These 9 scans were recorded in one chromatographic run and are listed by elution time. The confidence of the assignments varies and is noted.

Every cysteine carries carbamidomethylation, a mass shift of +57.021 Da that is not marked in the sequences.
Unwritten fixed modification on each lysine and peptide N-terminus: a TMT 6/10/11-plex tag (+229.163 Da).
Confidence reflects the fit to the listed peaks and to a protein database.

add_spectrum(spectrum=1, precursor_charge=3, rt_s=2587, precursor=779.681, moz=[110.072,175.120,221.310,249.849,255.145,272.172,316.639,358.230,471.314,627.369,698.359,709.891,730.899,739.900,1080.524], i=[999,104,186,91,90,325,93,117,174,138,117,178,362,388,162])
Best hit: QLSS(+79.97)PNHS(+79.97)PSQSPNQSPR
Probability correct: 0.20
Other candidates: QLSS(+79.97)PNHSPSQS(+79.97)PNQSPR (prob. 0.20); QLSSPNHS(+79.97)PSQS(+79.97)PNQSPR (prob. 0.15); QLS(+79.97)SPNHS(+79.97)PSQSPNQSPR (prob. 0.05)
Positional isomers that this scan does not fully resolve.
Peak assignments for the first candidate: Imm-H = 110.07, y1 = 175.12, y2-NH3 = 255.15, y2 = 272.17, b1 = 358.23, b2 = 471.31, b4-H3PO4 = 627.37, y6 = 698.36

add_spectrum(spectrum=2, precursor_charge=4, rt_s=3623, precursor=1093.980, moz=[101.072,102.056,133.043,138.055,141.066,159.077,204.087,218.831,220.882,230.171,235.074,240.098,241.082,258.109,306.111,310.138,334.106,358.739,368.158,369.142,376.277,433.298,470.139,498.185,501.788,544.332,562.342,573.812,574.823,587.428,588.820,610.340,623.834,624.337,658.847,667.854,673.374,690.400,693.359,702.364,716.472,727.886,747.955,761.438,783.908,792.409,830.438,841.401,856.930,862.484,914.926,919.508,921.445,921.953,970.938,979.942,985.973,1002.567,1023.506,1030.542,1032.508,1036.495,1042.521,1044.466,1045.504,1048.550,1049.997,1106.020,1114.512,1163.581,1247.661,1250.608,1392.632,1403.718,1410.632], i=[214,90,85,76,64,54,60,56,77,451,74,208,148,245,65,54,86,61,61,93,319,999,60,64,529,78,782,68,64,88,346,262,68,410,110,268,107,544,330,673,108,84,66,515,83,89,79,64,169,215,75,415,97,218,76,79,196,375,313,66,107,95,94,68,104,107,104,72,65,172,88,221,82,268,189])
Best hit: KEGGGDSSASS(+79.97)PTEEEQEQGEM(+15.99)SACSDEGTAQEGK
Probability correct: 0.85
Other candidates: KEGGGDSSAS(+79.97)SPTEEEQEQGEM(+15.99)SACSDEGTAQEGK (prob. 0.15)
Positional isomers that this scan does not fully resolve.
Bond coverage: 18 of 34
Peak assignments for the first candidate: Imm-Q = 101.07, Imm-E = 102.06, Imm-C(cam) = 133.04, internal SA-H2O = 141.07, internal SA = 159.08, tag ion = 230.17, internal M(+15.99)S = 235.07, internal EQ-H2O = 240.10, internal EQ = 258.11, internal M(+15.99)SA = 306.11, internal GEM(+15.99) = 334.11, b2^2 = 358.74, y1 = 376.28, y2 = 433.30, b6^2 = 501.79, y3-H2O = 544.33, y3 = 562.34, b1 = 587.43, b8^2 = 588.82, b9^2 = 624.34, b10-H2O^2 = 658.85, b10^2 = 667.85, y4-NH3 = 673.37, y4 = 690.40, b11-H3PO4^2 = 702.36, b2 = 716.47, y5 = 761.44, b13-H2O^2 = 841.40, y6 = 862.48, b14^2 = 914.93, y7 = 919.51, b15-NH3^2 = 970.94, b6 = 1002.57, y8-H2O = 1030.54, y8 = 1048.55, y9 = 1163.58, b9 = 1247.66, y10 = 1250.61, y11-H2O = 1392.63, b11-H3PO4 = 1403.72, y11 = 1410.63

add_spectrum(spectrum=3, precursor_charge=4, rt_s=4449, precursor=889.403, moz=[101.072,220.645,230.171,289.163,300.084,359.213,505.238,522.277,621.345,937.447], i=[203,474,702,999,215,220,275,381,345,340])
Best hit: EYVSNDATQSDDEEKLQS(+79.97)QQTDTDGGR
Probability correct: 0.20
Other candidates: EYVSNDATQSDDEEKLQSQQT(+79.97)DTDGGR (prob. 0.15); EYVSNDATQS(+79.97)DDEEKLQSQQTDTDGGR (prob. 0.10); EYVSNDAT(+79.97)QSDDEEKLQSQQTDTDGGR (prob. 0.10)
Positional isomers that this scan does not fully resolve.
Peak assignments for the first candidate: Imm-Q = 101.07, tag ion = 230.17, y3 = 289.16, b1 = 359.21, y5 = 505.24, b2 = 522.28, b3 = 621.35, b6 = 937.45

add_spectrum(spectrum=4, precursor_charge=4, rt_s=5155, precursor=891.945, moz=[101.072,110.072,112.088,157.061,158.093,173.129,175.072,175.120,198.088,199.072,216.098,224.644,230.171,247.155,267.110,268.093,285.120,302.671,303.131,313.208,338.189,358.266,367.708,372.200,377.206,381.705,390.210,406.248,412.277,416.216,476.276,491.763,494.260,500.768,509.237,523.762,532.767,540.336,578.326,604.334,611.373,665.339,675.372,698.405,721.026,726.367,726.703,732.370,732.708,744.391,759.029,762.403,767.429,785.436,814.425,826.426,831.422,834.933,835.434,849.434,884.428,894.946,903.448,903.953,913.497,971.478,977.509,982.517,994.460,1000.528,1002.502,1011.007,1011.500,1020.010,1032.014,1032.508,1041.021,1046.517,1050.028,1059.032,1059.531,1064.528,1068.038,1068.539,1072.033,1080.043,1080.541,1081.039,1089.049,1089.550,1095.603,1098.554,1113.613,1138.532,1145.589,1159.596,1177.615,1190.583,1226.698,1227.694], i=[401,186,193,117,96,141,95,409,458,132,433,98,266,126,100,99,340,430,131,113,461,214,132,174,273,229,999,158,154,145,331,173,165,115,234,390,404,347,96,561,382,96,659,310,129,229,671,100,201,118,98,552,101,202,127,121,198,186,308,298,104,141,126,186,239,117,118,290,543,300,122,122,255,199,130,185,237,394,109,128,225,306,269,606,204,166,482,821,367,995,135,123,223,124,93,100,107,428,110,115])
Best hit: M(+15.99)VQASSQSLLPPAQDRPRS(+79.97)PVPSAFSDQSR
Probability correct: 0.99
Bond coverage: 13 of 29
Peak assignments: Imm-Q = 101.07, Imm-R-NH3 = 112.09, y1-NH3 = 158.09, y1 = 175.12, tag ion = 230.17, internal SSQ-H2O = 285.12, internal SSQ = 303.13, y3-H2O = 372.20, b1 = 377.21, y3 = 390.21, b2-CH4SO = 412.28, internal SQSL = 416.22, b2 = 476.28, internal PPAQD = 509.24, b3-CH4SO = 540.34, b3 = 604.33, b4-CH4SO = 611.37, internal PPAQDR = 665.34, b4 = 675.37, b5-CH4SO = 698.41, b5-H2O = 744.39, y20^3 = 759.03, b5 = 762.40, b6-CH4SO = 785.44, b6-H2O = 831.42, y15-H3PO4^2 = 834.93, y15-H3PO4^2 M+1 = 835.43, b6 = 849.43, b7-CH4SO = 913.50, y9 = 994.46, b8-CH4SO = 1000.53, b8-H2O = 1046.52, b8 = 1064.53, y20-H3PO4^2 = 1089.05, b9-CH4SO = 1113.61, y21-H3PO4^2 = 1145.59, b9-H2O = 1159.60, b9 = 1177.62, y11 = 1190.58, b10-CH4SO = 1226.70, b10-CH4SO M+1 = 1227.69

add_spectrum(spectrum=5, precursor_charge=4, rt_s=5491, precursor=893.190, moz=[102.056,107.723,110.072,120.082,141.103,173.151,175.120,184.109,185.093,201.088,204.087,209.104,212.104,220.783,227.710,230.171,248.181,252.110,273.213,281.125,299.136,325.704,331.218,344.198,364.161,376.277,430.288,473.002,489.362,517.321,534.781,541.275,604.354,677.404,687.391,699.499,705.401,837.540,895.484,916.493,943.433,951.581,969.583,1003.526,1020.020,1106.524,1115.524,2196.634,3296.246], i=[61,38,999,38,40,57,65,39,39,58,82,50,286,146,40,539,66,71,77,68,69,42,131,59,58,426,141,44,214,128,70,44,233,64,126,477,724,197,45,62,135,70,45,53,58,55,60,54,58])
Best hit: TVSSTPNSTAEEEAHDLTEHHNSS(+79.97)PLLK
Probability correct: 0.70
Other candidates: TVSSTPNSTAEEEAHDLTEHHNS(+79.97)SPLLK (prob. 0.15)
Positional isomers that this scan does not fully resolve.
Peak assignments for the first candidate: Imm-E = 102.06, Imm-H = 110.07, internal PN-CO = 184.11, internal AE = 201.09, internal AH = 209.10, internal PN = 212.10, tag ion = 230.17, internal HN = 252.11, internal PNS-H2O = 281.13, internal PNS = 299.14, b1 = 331.22, y1 = 376.28, b2 = 430.29, y2 = 489.36, b3 = 517.32, b4 = 604.35, a5 = 677.40, b5-H2O = 687.39, y4 = 699.50, b5 = 705.40, b7 = 916.49, b16^2 = 943.43, y7-H3PO4 = 969.58, b8 = 1003.53, y16-H3PO4^2 = 1020.02, b19-NH3^2 = 1106.52

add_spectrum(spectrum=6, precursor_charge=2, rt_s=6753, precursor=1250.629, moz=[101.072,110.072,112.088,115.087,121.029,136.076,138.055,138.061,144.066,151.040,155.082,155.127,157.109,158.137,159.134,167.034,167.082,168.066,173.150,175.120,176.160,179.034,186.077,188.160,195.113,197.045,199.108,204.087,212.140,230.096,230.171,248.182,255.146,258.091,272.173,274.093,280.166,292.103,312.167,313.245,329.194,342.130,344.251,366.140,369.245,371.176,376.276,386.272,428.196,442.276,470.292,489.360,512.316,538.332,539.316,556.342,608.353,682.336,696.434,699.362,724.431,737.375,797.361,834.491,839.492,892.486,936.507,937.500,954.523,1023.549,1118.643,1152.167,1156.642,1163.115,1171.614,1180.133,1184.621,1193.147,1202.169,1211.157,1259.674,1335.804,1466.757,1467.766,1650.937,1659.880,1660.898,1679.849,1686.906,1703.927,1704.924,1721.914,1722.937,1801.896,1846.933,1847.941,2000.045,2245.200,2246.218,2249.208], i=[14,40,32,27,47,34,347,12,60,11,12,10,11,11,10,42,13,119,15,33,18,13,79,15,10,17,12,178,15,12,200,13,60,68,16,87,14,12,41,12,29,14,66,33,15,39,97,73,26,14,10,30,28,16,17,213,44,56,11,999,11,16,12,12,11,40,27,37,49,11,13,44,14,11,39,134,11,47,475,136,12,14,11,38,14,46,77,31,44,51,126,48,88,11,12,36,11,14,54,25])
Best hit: RTSPAPDILS(+79.97)LPEDPCLGPR
Probability correct: 0.60
Other candidates: RTS(+79.97)PAPDILSLPEDPCLGPR (prob. 0.30)
Positional isomers that this scan does not fully resolve.
Peak assignments for the first candidate: Imm-R-NH3 = 112.09, y1-H2O = 157.11, y1 = 175.12, tag ion = 230.17, y2-NH3 = 255.15, y2 = 272.17, y3-NH3 = 312.17, y3 = 329.19, internal PED = 342.13, internal PCL = 371.18, b1 = 386.27, internal PCLG = 428.20, y4 = 442.28, b2-NH3 = 470.29, b3-H2O = 556.34, y6-NH3 = 682.34, y6 = 699.36, b5-H2O = 724.43, y7-NH3 = 797.36, b6 = 839.49, b7-H2O = 936.51, b7-NH3 = 937.50, b7 = 954.52, b14-H3PO4 = 1703.93, b14 = 1801.90

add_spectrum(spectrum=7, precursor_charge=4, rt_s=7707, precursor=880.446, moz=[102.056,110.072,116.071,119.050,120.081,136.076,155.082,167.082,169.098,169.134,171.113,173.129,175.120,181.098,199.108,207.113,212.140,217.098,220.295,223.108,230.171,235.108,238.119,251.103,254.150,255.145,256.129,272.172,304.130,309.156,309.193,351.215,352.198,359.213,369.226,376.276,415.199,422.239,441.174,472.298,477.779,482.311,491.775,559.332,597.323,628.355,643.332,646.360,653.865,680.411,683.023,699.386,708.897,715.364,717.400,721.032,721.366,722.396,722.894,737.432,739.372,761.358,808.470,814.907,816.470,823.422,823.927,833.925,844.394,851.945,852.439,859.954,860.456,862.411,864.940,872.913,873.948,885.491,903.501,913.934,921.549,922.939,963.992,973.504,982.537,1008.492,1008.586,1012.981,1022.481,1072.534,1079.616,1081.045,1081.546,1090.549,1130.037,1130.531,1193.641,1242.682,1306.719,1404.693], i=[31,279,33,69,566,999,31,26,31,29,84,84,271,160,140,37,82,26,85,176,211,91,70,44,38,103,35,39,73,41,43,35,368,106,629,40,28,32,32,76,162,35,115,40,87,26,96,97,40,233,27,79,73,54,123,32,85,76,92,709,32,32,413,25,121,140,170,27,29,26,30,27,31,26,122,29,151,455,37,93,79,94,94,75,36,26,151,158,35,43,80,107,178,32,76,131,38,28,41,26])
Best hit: ELSSAVS(+79.97)PPNLHSDTPTFSYASLAGPTIPPR
Probability correct: 0.99
Bond coverage: 20 of 30
Peak assignments: Imm-E = 102.06, Imm-H = 110.07, Imm-F = 120.08, Imm-Y = 136.08, internal GP = 155.08, internal AV = 171.11, y1 = 175.12, internal TP-H2O = 181.10, internal TP = 199.11, internal FS-CO = 207.11, internal FS-H2O = 217.10, internal SY-CO = 223.11, tag ion = 230.17, internal FS = 235.11, internal GPT-H2O = 238.12, internal SY = 251.10, y2-NH3 = 255.15, internal GPT = 256.13, y2 = 272.17, internal PPN = 309.16, y3-H2O = 351.22, y3-NH3 = 352.20, b1 = 359.21, y3 = 369.23, internal PPNL = 422.24, internal HSDT = 441.17, b2 = 472.30, y4 = 482.31, b3 = 559.33, b4-H2O = 628.36, b4 = 646.36, y6 = 680.41, b5-H2O = 699.39, b5 = 717.40, b12-H3PO4^2 = 722.40, b12-H3PO4^2 M+1 = 722.89, y7 = 737.43, y8 = 808.47, b13^2 = 814.91, b6 = 816.47, b14-H3PO4^2 = 823.42, b14-H3PO4^2 M+1 = 823.93, b15-H3PO4^2 = 873.95, b7-H3PO4 = 885.49, b15-H2O^2 = 913.93, y9 = 921.55, b15^2 = 922.94, b8-H3PO4 = 982.54, y10 = 1008.59, b17-H2O^2 = 1012.98, y11 = 1079.62, b19-H2O^2 = 1130.04, b19-NH3^2 = 1130.53, b10-H3PO4 = 1193.64, y12 = 1242.68, b11-H3PO4 = 1306.72, b11 = 1404.69

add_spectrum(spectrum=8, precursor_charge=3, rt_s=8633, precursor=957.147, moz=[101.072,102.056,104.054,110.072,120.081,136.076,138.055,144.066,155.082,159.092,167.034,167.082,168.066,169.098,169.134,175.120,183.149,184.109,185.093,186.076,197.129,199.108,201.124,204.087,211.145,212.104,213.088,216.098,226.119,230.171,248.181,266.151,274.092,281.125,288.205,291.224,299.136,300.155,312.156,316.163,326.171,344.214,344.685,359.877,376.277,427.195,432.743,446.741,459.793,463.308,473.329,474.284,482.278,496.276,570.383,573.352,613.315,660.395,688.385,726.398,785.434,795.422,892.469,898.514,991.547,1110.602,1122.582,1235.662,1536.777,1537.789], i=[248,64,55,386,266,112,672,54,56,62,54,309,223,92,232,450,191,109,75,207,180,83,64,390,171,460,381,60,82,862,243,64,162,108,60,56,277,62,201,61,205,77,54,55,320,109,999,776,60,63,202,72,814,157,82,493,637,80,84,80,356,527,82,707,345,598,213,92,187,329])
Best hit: GGPGDIS(+79.97)PVMLPNSQPDLPDVWLR
Probability correct: 0.99
Bond coverage: 12 of 23
Peak assignments: Imm-Q = 101.07, Imm-M = 104.05, Imm-W = 159.09, y1 = 175.12, internal GPG = 212.10, tag ion = 230.17, internal PNS-H2O = 281.13, y2 = 288.21, internal PNS = 299.14, internal PDV = 312.16, internal PDL = 326.17, b2 = 344.21, internal PNSQ = 427.20, y3 = 474.28, y4 = 573.35, b5 = 613.32, y5 = 688.39, b6 = 726.40, y6 = 785.43, b7-H3PO4 = 795.42, b8-H3PO4 = 892.47, y7 = 898.51, b9-H3PO4 = 991.55, y9 = 1110.60, b10-H3PO4 = 1122.58, b11-H3PO4 = 1235.66, y13 = 1536.78, y13 M+1 = 1537.79

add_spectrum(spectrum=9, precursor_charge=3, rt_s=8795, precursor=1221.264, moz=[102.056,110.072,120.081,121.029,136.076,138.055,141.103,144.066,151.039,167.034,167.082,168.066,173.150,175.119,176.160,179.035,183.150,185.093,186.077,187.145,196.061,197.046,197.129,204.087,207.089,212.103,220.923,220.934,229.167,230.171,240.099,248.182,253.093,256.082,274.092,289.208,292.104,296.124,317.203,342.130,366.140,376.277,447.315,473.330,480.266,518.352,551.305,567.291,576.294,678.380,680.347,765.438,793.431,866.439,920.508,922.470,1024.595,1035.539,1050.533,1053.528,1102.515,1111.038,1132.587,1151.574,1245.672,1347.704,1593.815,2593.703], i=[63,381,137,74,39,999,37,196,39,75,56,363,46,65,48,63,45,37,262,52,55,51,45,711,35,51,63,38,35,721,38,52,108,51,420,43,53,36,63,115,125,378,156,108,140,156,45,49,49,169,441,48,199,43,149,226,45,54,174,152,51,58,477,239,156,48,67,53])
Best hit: SYAEIEQTITLDHSEGFS(+79.97)VLPDELCAAK
Probability correct: 0.45
Other candidates: SYAEIEQTITLDHS(+79.97)EGFSVLPDELCAAK (prob. 0.45); SYAEIEQTIT(+79.97)LDHSEGFSVLPDELCAAK (prob. 0.05)
Positional isomers that this scan does not fully resolve.
Peak assignments for the first candidate: Imm-E = 102.06, Imm-H = 110.07, Imm-F = 120.08, Imm-Y = 136.08, tag ion = 230.17, a1 = 289.21, b1 = 317.20, internal PDE = 342.13, y1 = 376.28, y2 = 447.32, b2 = 480.27, y3 = 518.35, b3 = 551.31, y4 = 678.38, b4 = 680.35, a5 = 765.44, b5 = 793.43, y6 = 920.51, b6 = 922.47, y7 = 1035.54, b7 = 1050.53, y8 = 1132.59, b8 = 1151.57, y9 = 1245.67, b10-H2O = 1347.70, b12 = 1593.82

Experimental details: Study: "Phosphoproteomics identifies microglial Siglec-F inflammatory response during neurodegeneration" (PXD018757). The sample comes from Mus musculus. The sample: method: TMT labelled, phosphopeptide enrichment, LC-MS/MS. Digestion enzyme: trypsin. The technique used to fragment the peptides was HCD.